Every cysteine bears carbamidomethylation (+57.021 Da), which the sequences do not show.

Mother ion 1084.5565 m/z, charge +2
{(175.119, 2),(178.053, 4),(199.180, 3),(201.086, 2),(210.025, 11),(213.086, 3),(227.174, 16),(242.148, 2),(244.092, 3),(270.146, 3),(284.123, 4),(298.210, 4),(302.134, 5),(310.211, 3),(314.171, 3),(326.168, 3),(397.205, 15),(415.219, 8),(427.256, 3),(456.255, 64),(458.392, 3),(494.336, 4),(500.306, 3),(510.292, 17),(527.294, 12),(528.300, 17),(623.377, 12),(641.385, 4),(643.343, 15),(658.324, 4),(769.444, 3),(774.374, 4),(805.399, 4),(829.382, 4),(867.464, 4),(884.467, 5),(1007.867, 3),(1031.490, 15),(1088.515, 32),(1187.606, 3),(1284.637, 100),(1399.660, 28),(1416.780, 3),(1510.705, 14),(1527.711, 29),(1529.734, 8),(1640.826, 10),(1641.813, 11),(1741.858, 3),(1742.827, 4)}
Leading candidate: ILAETIQDPVGPEFMAPPSR
Probability: 99%
Competing matches: none
Mods: none
Elemental formula: C97H154N24O30S
Explained intensity: 84%
Observed mass: 2167.098 Da
Residues the ladder does not order: P12-E13, P17-S19
Identified fragments: y1 at 175.119, a2 at 199.180, int(AE) at 201.086, int(DP) at 213.086, b2 at 227.174, int(IQ) at 242.148, int(QD) at 244.092, int(GPE) at 284.123, b3 at 298.210, int(AET) at 302.134, int(LAE) at 314.171, int(LAET) at 415.219, b4 at 427.256, y4 at 456.255, a5 at 500.306, b5-H2O at 510.292, y5 at 527.294, b5 at 528.300, b6-H2O at 623.377, b6 at 641.385, y6 at 658.324, b7 at 769.444, y7 at 805.399, b8 at 884.467, y9 at 1031.490, y10 at 1088.515, y11 at 1187.606, y12 at 1284.637, y13 at 1399.660, y14-NH3 at 1510.705, y14 at 1527.711, y15 at 1640.826, b15 at 1641.813, y16 at 1741.858

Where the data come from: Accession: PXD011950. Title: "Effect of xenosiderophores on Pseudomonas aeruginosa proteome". Source species: Pseudomonas aeruginosa PAO1. Sample details: strain: PAO1; material: cell lysate; medium: iron-starvation medium. The protein sample was treated with trypsin for digestion. Instrument = Q Exactive.